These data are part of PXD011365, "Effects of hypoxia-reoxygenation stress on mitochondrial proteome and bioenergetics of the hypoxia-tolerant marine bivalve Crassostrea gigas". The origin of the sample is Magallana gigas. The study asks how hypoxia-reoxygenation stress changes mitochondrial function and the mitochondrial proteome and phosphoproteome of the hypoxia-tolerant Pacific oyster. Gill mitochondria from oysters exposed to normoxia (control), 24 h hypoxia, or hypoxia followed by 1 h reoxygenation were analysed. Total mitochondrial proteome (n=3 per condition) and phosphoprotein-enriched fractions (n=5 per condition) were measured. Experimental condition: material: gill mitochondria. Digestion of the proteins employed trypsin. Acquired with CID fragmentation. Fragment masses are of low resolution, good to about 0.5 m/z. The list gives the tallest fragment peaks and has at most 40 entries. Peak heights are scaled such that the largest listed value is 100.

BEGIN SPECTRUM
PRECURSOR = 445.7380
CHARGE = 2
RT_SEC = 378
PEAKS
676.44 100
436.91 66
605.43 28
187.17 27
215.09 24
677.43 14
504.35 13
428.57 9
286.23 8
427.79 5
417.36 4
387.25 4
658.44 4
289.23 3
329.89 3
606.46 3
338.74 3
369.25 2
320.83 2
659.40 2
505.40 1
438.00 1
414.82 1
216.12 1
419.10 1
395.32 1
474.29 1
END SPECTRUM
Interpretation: TLATSQNR
Probability correct: 0.99
Mods: none; Formula: C35H63N13O14; Calculated mass: 889.4617 Da; Precursor mass error: -0.3 ppm; Explained intensity: 93%; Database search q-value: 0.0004; Protein: Prohibitin (A0A8W8K2D6); Protein positions: 33-40; Order not shown by the fragments: T1-L2, N7-R8
Explained peaks: y2 at 289.23, y3 at 417.36, y4 at 504.35, y5 at 605.43, y6 at 676.44, y6(2+) at 338.74, b2 at 215.09, b3 at 286.23, b4 at 387.25, b5 at 474.29, y6-18 at 658.44, y6-18(2+) at 329.89, b4-18 at 369.25, a2 at 187.17, prec-18(2+) at 436.91, y4+i at 505.40, y5+i at 606.46, y6+i at 677.43